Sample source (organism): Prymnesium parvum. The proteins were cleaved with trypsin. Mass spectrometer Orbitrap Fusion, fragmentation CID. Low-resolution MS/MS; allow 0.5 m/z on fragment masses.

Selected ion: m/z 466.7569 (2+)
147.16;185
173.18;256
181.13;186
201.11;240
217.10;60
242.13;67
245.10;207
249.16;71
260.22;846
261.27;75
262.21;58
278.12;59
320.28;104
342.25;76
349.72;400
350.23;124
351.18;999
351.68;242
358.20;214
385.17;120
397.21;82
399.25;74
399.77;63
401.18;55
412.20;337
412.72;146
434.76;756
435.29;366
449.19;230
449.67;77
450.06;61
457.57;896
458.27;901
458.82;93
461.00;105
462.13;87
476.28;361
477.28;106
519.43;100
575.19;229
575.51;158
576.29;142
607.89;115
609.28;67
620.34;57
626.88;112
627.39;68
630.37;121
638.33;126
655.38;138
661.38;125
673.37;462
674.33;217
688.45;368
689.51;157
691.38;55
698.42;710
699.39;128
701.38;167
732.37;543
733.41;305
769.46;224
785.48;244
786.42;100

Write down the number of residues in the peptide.
A total of 8 residues.

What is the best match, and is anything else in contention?
M[Oxidation]PLVSELK
Probability correct: 99%

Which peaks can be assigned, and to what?
457.57: p-H2O(2+); 260.22: y2; 673.37: b6; 688.45: y6; 476.28: y4; 785.48: y7; 674.33: b6 13C; 358.20: b3; 245.10: b2; 147.16: y1; 689.51: y6 13C; 655.38: b6-H2O; 477.28: y4 13C; 242.13: y2-H2O; 217.10: a2

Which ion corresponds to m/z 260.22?
The m/z 260.22 peak is y2, meaning the last 2 residues (LK), charge 1+.

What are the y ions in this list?
y1, y2, y4, y6 and y7.